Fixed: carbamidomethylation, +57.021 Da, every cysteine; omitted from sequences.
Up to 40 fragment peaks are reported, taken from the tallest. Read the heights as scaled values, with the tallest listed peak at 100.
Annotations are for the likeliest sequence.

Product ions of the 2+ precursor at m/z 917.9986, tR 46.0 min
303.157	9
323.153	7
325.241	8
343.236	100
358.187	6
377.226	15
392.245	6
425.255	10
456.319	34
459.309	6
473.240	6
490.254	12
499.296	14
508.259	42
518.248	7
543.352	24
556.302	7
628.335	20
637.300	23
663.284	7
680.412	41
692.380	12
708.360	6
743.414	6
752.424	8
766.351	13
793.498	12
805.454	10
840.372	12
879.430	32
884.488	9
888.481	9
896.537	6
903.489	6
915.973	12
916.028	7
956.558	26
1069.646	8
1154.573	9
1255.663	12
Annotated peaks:
343.236	y3 +PVK
456.319	y4 +L
543.352	y5 +S
680.412	y6 +H
793.498	y7 +L
956.558	y8 +Y
1069.646	y9 +I
377.226	b3 +FTK
508.259	b4 +M
637.300	b5 +E
766.351	b6 +E
879.430	b7 +I
490.254	b4-H2O
Top candidate: FTKMEEIYLHSLPVK
Chance of being right: 99%
Next best: none close
Mods: none | Precursor mass error: +6.9 ppm | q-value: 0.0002 | Protein match: Predicted protein (F2D448) | Position in protein: 63-77 | Neutral mass: 1833.983 Da

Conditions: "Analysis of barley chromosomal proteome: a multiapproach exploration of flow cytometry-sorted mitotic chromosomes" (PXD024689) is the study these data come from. This one is from Hordeum vulgare. Conditions of this sample: strain: Morex. The digesting enzyme was trypsin. Analysis was carried out on maXis.